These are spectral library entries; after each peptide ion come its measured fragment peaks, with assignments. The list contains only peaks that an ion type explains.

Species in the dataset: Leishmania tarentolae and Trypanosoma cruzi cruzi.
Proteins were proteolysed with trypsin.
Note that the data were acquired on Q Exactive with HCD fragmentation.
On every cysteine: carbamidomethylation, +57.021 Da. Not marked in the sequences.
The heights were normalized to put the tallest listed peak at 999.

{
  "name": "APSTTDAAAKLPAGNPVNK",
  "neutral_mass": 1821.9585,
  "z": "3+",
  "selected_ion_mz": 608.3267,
  "mz": [129.102, 130.086, 141.102, 147.113, 157.097, 167.081, 169.097, 185.092, 189.088, 200.139, 226.119, 244.129, 256.129, 261.156, 268.130, 286.140, 311.171, 340.162, 398.718, 437.214, 457.277, 502.216, 536.286, 571.323, 573.253, 584.648, 626.280, 628.345, 644.292, 697.319, 699.383, 715.328, 779.413, 786.369, 796.431, 827.944, 909.510, 914.460, 1027.547, 1037.602, 1108.652],
  "int": [945, 61, 505, 101, 65, 38, 318, 131, 49, 105, 81, 71, 66, 240, 56, 33, 51, 111, 144, 38, 294, 69, 57, 39, 79, 38, 51, 130, 90, 38, 131, 112, 75, 69, 999, 45, 188, 58, 49, 59, 53],
  "ion": ["y1-H2O", "y1-NH3", "a2", "y1", "internal PS-CO", "internal PS-H2O", "b2", "internal PS", "internal ST", "internal AK", "internal PAG", "y2-NH3", "b3", "y2", "internal PST-H2O", "internal PST", "internal NPV", "internal PAGN", "y8++", "internal PAGNP", "y4", "internal PSTTD", "internal PAGNPV", "y5", "b6", "y18+++", "b7-H2O", "y6", "b7", "b8-H2O", "y7", "b8", "y8-NH3", "b9", "y8", "y17++", "y9", "b10", "b11", "y10", "y11"]
}
ID confidence: 99%

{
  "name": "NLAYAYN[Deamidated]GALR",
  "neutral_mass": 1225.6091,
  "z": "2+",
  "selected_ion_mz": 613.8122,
  "mz": [86.097, 87.056, 112.088, 136.076, 157.133, 175.119, 185.129, 200.139, 207.112, 211.108, 228.134, 235.108, 242.150, 271.176, 281.161, 282.144, 299.171, 306.145, 399.236, 416.262, 462.237, 531.290, 694.352, 765.389, 911.430, 928.453, 999.490],
  "int": [304, 32, 15, 168, 16, 156, 16, 999, 85, 85, 763, 45, 35, 51, 44, 95, 426, 20, 16, 337, 28, 84, 239, 384, 17, 562, 558],
  "ion": ["immonium L/I", "a1", "immonium R-NH3", "immonium Y", "internal LA-CO", "y1", "internal LA", "a2", "internal AY-CO", "b2-NH3", "b2", "internal AY", "internal GAL", "a3", "b3-H2O", "b3-NH3", "b3", "internal AYA", "y4-NH3", "y4", "b4", "y5", "y6", "y7", "y8-NH3", "y8", "y9"]
}
ID confidence: 99%

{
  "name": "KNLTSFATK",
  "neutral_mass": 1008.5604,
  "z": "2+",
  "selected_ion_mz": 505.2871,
  "mz": [74.061, 84.081, 86.097, 101.108, 120.081, 129.102, 130.086, 147.113, 225.135, 226.119, 230.150, 243.145, 248.160, 301.185, 319.197, 338.217, 339.202, 356.228, 466.267, 553.299, 654.346, 691.378, 762.413, 767.428, 863.461, 864.451, 881.472],
  "int": [70, 999, 27, 99, 28, 575, 79, 132, 10, 63, 27, 29, 96, 11, 35, 16, 20, 18, 31, 39, 83, 15, 16, 86, 21, 23, 135],
  "ion": ["immonium T", "immonium K-NH3", "immonium L/I", "a1", "immonium F", "y1-H2O", "y1-NH3", "y1", "b2-H2O", "b2-NH3", "y2-H2O", "b2", "y2", "y3-H2O", "y3", "b3-H2O", "b3-NH3", "b3", "y4", "y5", "y6", "b6", "b7", "y7", "b8", "y8-NH3", "y8"]
}
ID confidence: 99%